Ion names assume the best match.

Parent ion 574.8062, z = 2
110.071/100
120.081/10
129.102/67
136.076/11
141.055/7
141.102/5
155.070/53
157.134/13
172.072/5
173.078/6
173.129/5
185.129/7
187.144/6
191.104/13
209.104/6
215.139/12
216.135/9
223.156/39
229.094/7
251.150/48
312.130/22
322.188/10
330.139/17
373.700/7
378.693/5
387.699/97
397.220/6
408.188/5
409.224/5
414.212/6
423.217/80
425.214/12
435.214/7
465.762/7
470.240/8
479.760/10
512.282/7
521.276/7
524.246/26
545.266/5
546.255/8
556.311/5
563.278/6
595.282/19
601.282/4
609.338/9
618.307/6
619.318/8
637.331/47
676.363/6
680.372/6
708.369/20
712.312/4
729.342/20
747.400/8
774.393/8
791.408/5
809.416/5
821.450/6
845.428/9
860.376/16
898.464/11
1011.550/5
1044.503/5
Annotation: 191.104 -> y2 | 512.282 -> y5 | 898.464 -> y9 | 1011.550 -> y10 | 251.150 -> b2 | 409.224 -> b4 | 524.246 -> b5 | 637.331 -> b6 | 774.393 -> b7 | 387.699 -> b7 2+ | 845.428 -> b8 | 423.217 -> b8 2+ | 479.760 -> b9 2+ | 619.318 -> b6-H2O | 378.693 -> b7-H2O 2+ | 414.212 -> b8-H2O 2+ | 521.276 -> b10-H2O 2+ | 223.156 -> a2 | 609.338 -> a6 | 157.134 -> internal-AI-CO | 185.129 -> internal-AI | 187.144 -> internal-LT-CO | 209.104 -> internal-HA | 215.139 -> internal-LT | 322.188 -> internal-IHA | 110.071 -> Imm-H
Suggested sequence: HLTGDIHAITA (prob. 0.99)
Modifications: none
Error: -0.6 ppm
Bond coverage: 8 of 10
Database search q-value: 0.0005
Neutral mass: 1147.598 Da
Order taken from the database: T3-G4, T10-A11

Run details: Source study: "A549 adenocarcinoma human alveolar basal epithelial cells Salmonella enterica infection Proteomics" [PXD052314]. The study's record names Escherichia coli and Homo sapiens. The sample: strain: A549; material: cells. The peptides were not produced by a protease digestion step. Which instrument and fragmentation? Orbitrap Exploris 480 and HCD.